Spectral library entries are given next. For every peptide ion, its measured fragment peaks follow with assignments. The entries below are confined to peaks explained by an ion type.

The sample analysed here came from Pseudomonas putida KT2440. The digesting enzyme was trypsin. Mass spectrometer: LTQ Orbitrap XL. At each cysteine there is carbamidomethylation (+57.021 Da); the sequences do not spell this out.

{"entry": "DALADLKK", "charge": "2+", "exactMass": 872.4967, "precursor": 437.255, "peaks": [[86.10, 918, "Imm-L/I"], [88.04, 43, "a1"], [129.10, 271, "y1-H2O"], [147.11, 76, "y1"], [159.08, 1000, "a2"], [187.07, 548, "b2"], [275.21, 70, "y2"], [300.15, 172, "b3"], [344.22, 153, "y6++"], [388.29, 134, "y3"], [428.25, 36, "parent-H2O++"], [503.32, 124, "y4"], [574.35, 520, "y5"], [687.44, 327, "y6"]]}
Confidence: 0.99

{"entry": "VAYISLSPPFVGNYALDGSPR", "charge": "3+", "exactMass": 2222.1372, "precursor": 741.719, "peaks": [[334.18, 372, "b3"], [416.22, 770, "y4"], [441.25, 50, "int(PPFV)"], [516.28, 118, "b5-H2O"], [531.25, 356, "y5"], [644.33, 538, "y6"], [715.37, 716, "y7"], [736.04, 112, "parent-NH3+++"], [736.36, 250, "y14-H2O++"], [745.37, 1000, "y14++"], [878.44, 166, "y8"], [1049.51, 515, "y10"], [1392.69, 102, "y13"]]}
Confidence: 0.99

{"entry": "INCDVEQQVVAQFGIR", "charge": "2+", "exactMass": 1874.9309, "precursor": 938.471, "peaks": [[175.12, 220, "y1"], [228.13, 239, "b2"], [276.06, 66, "int(CD)"], [345.23, 357, "y3"], [375.13, 125, "int(CDV)"], [388.17, 112, "b3"], [390.11, 219, "int(NCD)"], [489.18, 146, "int(NCDV)"], [492.29, 405, "y4"], [503.19, 210, "b4"], [620.35, 345, "y5"], [691.39, 1000, "y6"], [790.45, 850, "y7"], [889.52, 556, "y8"], [1017.59, 570, "y9"], [1145.64, 641, "y10"], [1257.66, 54, "y11-NH3"], [1274.69, 975, "y11"], [1373.75, 199, "y12"], [1488.78, 206, "y13"]]}
Confidence: 0.99

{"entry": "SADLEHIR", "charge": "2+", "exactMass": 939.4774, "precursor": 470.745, "peaks": [[86.10, 108, "Imm-L/I"], [131.08, 1000, "a2"], [159.08, 615, "b2"], [175.12, 306, "y1"], [274.10, 443, "b3"], [288.20, 93, "y2"], [334.19, 104, "y5++"], [391.71, 312, "y6++"], [425.26, 315, "y3"], [427.23, 158, "y7++"], [554.30, 478, "y4"], [667.38, 290, "y5"], [782.41, 536, "y6"]]}
Confidence: 0.99